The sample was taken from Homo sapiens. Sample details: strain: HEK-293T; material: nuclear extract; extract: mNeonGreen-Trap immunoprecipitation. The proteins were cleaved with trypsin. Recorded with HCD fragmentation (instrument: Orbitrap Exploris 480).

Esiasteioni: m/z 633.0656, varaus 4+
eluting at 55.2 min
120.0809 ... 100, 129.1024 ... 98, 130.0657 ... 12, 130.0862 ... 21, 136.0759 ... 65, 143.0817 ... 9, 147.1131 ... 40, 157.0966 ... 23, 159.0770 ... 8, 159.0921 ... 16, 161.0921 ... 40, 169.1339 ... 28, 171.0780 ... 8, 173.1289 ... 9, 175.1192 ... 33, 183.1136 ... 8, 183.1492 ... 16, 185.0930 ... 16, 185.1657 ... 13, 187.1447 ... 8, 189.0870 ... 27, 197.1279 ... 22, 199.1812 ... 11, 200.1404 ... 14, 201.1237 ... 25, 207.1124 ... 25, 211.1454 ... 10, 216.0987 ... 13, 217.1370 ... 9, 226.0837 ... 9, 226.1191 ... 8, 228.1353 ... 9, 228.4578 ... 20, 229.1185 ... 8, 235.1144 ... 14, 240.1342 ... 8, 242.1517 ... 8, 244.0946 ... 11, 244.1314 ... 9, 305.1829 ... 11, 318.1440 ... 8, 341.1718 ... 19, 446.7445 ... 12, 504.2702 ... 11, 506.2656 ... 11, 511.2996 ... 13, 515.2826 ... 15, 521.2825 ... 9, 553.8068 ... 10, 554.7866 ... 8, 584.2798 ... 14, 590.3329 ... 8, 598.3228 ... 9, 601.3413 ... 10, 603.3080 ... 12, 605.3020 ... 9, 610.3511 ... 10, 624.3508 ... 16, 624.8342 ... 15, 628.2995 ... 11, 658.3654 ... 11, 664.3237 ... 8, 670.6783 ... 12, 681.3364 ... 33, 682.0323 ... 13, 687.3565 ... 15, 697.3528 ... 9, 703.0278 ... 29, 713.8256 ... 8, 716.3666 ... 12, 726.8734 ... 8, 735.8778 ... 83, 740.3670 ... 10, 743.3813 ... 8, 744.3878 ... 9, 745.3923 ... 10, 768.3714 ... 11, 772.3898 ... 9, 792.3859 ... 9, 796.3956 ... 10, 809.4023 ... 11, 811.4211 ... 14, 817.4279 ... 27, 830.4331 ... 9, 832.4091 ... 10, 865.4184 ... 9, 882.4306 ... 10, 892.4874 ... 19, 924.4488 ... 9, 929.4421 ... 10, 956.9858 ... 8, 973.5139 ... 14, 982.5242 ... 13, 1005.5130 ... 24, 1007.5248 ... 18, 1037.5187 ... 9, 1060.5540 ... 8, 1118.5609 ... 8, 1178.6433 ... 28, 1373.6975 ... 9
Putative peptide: TSFSPPALEM[Oxidation]HHPVTQSTFLGTK, probability 90%
Elemental formula: C113H173N29O35S
Calculated monoisotopic mass: 2528.2370 Da
Intensity explained: 31%
From protein: N-acetyltransferase ESCO1 (ESCO1, Q5FWF5)
Order not shown by the fragments: T1-S2, F3-S4, A7-H12, P13-V14, T15-L20, G21-T22
Identified fragments: imm. F at 120.0809, y1-H2O at 129.1024, y1-NH3 at 130.0862, y1 at 147.1131, a2 at 161.0921, b2-H2O at 171.0780, b2 at 189.0870, y4-NH3^2 at 201.1237, y3 at 305.1829, b3-H2O at 318.1440, y18^3 at 670.6783, y19^3 at 703.0278, y17^2 at 956.9858, y18-CH4SO^2 at 973.5139, y9 at 982.5242, y18^2 at 1005.5130, y11 at 1178.6433